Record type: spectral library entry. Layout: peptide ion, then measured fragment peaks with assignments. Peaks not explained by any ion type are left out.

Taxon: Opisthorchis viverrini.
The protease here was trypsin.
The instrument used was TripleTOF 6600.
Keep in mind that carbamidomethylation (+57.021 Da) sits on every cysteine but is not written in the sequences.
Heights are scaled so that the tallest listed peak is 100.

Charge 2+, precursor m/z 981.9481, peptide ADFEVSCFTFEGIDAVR
1401.6461 | 100% = y(12)
1314.5886 | 26% = y(11)
1154.5778 | 35% = y(10)
1007.5107 | 39% = y(9)
989.5131 | 6% = y(9)-H2O
906.4745 | 19% = y(8)
809.3040 | 7% = b(7)
630.3649 | 16% = y(6)
562.2526 | 16% = b(5)
555.3264 | 6% = y(5)-H2O
534.2617 | 6% = a(5)
460.2566 | 19% = y(4)
345.2289 | 17% = y(3)
334.1442 | 16% = b(3)
316.1237 | 7% = b(3)-H2O
263.1026 | 6% = int(DF)
175.1203 | 16% = y(1)
Match probability: 99%

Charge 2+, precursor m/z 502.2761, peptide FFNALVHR
856.4936 | 10% = y(7)
709.4179 | 100% = y(6)
692.3744 | 17% = b(6)
595.3682 | 20% = y(5)
524.3340 | 14% = y(4)
493.2764 | 8% = parent-H2O^2
480.2321 | 10% = b(4)
452.2330 | 6% = a(4)
428.7419 | 6% = y(7)^2
411.2515 | 24% = y(3)
409.1913 | 9% = b(3)
355.2160 | 6% = y(6)^2
295.1461 | 26% = b(2)
267.1487 | 91% = a(2)
158.0908 | 9% = y(1)-NH3
120.0810 | 93% = imm F
Match probability: 99%

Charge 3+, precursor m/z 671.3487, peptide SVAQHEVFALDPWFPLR
1626.8719 | 8% = y(13)
1197.5896 | 52% = b(11)
1082.5582 | 26% = b(10)
930.4907 | 41% = y(7)
898.4288 | 26% = b(8)
815.4507 | 100% = y(6)
751.3804 | 30% = b(7)
652.3063 | 17% = b(6)
532.3185 | 34% = y(4)
465.7371 | 14% = y(7)^2
447.2246 | 13% = int(EVFA)
385.2626 | 17% = y(3)
159.1106 | 27% = a(2)
Match probability: 99%